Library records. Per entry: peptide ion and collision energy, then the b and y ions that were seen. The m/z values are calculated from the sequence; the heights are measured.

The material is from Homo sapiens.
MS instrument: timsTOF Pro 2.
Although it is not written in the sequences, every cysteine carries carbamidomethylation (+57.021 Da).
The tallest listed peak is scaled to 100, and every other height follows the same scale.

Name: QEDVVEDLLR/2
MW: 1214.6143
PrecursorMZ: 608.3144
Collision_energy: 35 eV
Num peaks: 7
401.287 38 y3
516.314 21 y4
645.357 53 y5
744.425 100 y6
843.493 18 y7
958.520 23 y8
1087.563 7 y9

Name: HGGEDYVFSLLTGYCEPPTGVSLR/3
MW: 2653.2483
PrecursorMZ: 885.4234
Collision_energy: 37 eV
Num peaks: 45
288.203 14 y2
365.216 23 y7^2
375.235 12 y3
379.659 6 b7^2
381.152 10 b4
413.743 65 y8^2
453.193 17 b8^2
474.303 9 y4
478.264 22 y9^2
496.179 15 b5
496.709 13 b9^2
531.325 9 y5
553.251 45 b10^2
558.279 10 y10^2
609.793 32 b11^2
632.373 19 y6
639.811 16 y11^2
659.242 31 b6
660.317 26 b12^2
668.322 18 y12^2
688.828 13 b13^2
718.846 19 y13^2
729.425 47 y7
758.310 41 b7
770.359 11 b14^2
775.388 16 y14^2
826.478 100 y8
831.930 15 y15^2
905.379 29 b8
914.896 8 b16^2
955.521 33 y9
963.422 20 b17^2
992.411 19 b9
1062.473 10 b19^2
1105.495 29 b10
1115.551 26 y10
1218.579 7 b11
1230.591 14 y22^2
1278.615 9 y11
1319.627 10 b12
1335.636 13 y12
1376.648 6 b13
1436.684 18 y13
1539.711 7 b14
1549.768 3 y14

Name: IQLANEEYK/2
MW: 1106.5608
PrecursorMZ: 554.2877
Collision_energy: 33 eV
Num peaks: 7
242.150 69 b2
310.176 71 y2
568.261 100 y4
682.304 53 y5
753.341 74 y6
866.425 33 y7
994.484 40 y8

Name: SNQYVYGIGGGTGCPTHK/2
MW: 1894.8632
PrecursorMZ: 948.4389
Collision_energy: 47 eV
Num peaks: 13
330.141 66 b3
482.272 72 y4
493.204 97 b4
592.273 99 b5
755.336 79 b6
800.372 98 y7
812.357 53 b7
914.415 37 y9
971.436 73 y10
1084.520 24 y11
1141.542 100 y12
1304.605 37 y13
1566.737 32 y15

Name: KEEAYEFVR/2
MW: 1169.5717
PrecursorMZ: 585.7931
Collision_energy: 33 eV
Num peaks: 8
421.256 94 y3
550.298 41 y4
713.362 93 y5
750.330 32 b6
784.399 100 y6
913.441 65 y7
996.467 53 b8
1042.484 67 y8

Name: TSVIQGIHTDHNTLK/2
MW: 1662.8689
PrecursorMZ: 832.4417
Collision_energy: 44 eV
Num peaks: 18
288.155 73 b3
401.239 62 b4
475.287 94 y4
529.298 76 b5
586.320 100 b6
612.346 90 y5
699.404 62 b7
727.373 56 y6
828.421 68 y7
836.462 54 b8
937.510 71 b9
965.480 82 y8
1052.537 63 b10
1078.564 36 y9
1135.585 88 y10
1303.639 61 b12
1376.728 42 y12
1404.687 49 b13

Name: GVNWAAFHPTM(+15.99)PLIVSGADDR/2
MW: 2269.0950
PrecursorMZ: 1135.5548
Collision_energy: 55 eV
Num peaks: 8
457.219 100 b4
599.294 45 b6
719.332 86 y7
746.362 33 b7
883.421 60 b8
1042.553 43 y10
1290.636 70 y12
1387.689 38 y13

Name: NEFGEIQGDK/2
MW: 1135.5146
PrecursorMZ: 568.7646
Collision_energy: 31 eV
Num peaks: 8
319.161 61 y3
391.161 47 b3
447.220 60 y4
560.304 47 y5
689.346 83 y6
746.368 62 y7
893.436 100 y8
1022.479 31 y9

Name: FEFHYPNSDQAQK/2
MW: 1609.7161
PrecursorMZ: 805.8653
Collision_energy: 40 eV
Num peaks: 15
277.118 21 b2
424.187 22 b3
474.267 31 y4
561.246 25 b4
589.294 27 y5
676.326 30 y6
724.309 50 b5
790.369 42 y7
887.422 100 y8
1050.485 26 y9
1137.464 20 b9
1187.544 19 y10
1265.522 3 b10
1336.559 21 b11
1464.618 17 b12

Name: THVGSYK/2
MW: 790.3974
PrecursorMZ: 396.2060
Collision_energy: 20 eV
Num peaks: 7
239.114 61 b2
310.176 58 y2
397.208 72 y3
454.230 27 y4
482.236 43 b5
553.298 100 y5
645.299 73 b6

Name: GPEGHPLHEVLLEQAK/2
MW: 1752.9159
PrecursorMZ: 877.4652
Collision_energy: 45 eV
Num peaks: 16
475.251 100 y4
478.204 99 b5
588.335 61 y5
688.341 92 b7
701.419 40 y6
800.488 66 y7
825.400 65 b8
929.530 57 y8
954.443 30 b9
1053.511 47 b10
1066.589 32 y9
1166.595 39 b11
1179.673 21 y10
1276.726 39 y11
1279.679 64 b12
1408.722 25 b13